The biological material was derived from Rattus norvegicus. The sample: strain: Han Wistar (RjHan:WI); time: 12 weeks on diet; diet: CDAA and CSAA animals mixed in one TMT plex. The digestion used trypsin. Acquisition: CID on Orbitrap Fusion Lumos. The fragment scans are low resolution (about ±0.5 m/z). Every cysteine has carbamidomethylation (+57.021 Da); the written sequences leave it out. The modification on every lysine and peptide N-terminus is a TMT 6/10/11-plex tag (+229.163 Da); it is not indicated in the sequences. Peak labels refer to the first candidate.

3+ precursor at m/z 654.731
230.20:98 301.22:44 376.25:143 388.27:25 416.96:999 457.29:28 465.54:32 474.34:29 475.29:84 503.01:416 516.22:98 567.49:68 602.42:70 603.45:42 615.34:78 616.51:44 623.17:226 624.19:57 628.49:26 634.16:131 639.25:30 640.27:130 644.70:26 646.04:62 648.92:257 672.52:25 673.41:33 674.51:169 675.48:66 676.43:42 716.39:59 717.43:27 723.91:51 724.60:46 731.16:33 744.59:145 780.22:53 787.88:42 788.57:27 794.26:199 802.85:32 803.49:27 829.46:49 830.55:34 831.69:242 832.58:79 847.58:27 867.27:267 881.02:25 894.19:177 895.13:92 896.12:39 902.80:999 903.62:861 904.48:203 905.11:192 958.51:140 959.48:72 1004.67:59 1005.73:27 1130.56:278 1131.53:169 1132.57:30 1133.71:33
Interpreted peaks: 301.22 (b(1)), 376.25 (y(1)), 388.27 (b(2)), 416.96 (y(3)++), 457.29 (y(2)-H2O), 474.34 (y(4)++), 475.29 (y(2)), 503.01 (y(5)++), 516.22 (b(3)), 567.49 (y(6)++), 615.34 (b(4)), 648.92 (prec-H2O+++), 674.51 (y(8)++), 716.39 (b(5)), 717.43 (b(5) isotope), 723.91 (y(9)++), 744.59 (b(10)++), 787.88 (y(10)++), 794.26 (b(11)++), 829.46 (b(6)), 830.55 (b(6) isotope), 831.69 (y(11)++), 958.51 (b(7)), 959.48 (b(7) isotope), 1004.67 (y(5)), 1005.73 (y(5) isotope), 1130.56 (b(9)), 1131.53 (b(9) isotope), 1133.71 (y(6))
Match: ASQVTLEGDKVK [0.99]
Modifications: only the fixed ones | Chemical formula: C78[13C]12H155N18[15N]3O26 | Species: Rattus norvegicus | Specificity: one end was not made by the enzyme | Order taken from the database: none